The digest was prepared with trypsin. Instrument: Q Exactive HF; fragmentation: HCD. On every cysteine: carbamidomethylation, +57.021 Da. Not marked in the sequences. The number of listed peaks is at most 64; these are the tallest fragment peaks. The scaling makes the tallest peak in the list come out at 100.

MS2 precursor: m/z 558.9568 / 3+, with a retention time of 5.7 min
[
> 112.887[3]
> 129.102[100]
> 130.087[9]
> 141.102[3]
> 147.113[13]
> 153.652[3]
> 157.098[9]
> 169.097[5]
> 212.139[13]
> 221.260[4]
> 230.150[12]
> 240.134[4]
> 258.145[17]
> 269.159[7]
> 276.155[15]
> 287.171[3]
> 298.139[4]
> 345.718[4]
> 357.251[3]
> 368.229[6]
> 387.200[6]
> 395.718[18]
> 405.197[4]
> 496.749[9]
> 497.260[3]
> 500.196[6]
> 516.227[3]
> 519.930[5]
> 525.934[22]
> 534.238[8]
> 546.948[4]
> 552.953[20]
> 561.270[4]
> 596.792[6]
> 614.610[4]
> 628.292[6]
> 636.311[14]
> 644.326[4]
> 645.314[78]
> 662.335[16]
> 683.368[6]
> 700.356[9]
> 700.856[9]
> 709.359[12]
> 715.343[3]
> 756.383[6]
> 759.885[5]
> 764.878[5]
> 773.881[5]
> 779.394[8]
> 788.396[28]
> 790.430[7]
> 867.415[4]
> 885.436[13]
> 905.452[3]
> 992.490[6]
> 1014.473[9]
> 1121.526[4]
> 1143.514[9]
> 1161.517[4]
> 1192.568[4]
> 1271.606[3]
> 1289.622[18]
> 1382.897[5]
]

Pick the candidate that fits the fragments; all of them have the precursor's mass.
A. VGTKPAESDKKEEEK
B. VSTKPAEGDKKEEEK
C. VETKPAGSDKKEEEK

(A)
Matches among the b and y ions: 25 for A, 12 for B and 15 for C.

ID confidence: 0.99
Labelled peaks: [(147.113, "y1"), (276.155, "y2"), (405.197, "y3"), (534.238, "y4"), (662.335, "y5"), (790.430, "y6"), (395.718, "y6^2"), (905.452, "y7"), (992.490, "y8"), (496.749, "y8^2"), (1121.526, "y9"), (561.270, "y9^2"), (1192.568, "y10"), (596.792, "y10^2"), (1289.622, "y11"), (645.314, "y11^2"), (709.359, "y12^2"), (759.885, "y13^2"), (788.396, "y14^2"), (525.934, "y14^3"), (157.098, "b2"), (258.145, "b3"), (683.368, "b7"), (885.436, "b9"), (700.356, "b13^2"), (764.878, "b14^2"), (130.087, "y1-NH3"), (516.227, "y4-H2O"), (644.326, "y5-H2O"), (1271.606, "y11-H2O"), (636.311, "y11-H2O^2"), (779.394, "y14-H2O^2"), (240.134, "b3-H2O"), (368.229, "b4-H2O"), (867.415, "b9-H2O"), (129.102, "a2"), (230.150, "a3"), (552.953, "parent-H2O^3"), (141.102, "internal-PA-CO"), (169.097, "internal-PA"), (269.159, "internal-GTK-H2O"), (287.171, "internal-GTK"), (298.139, "internal-PAE"), (500.196, "internal-PAESD"), (628.292, "internal-PAESDK"), (700.856, "b13^2 isotope")]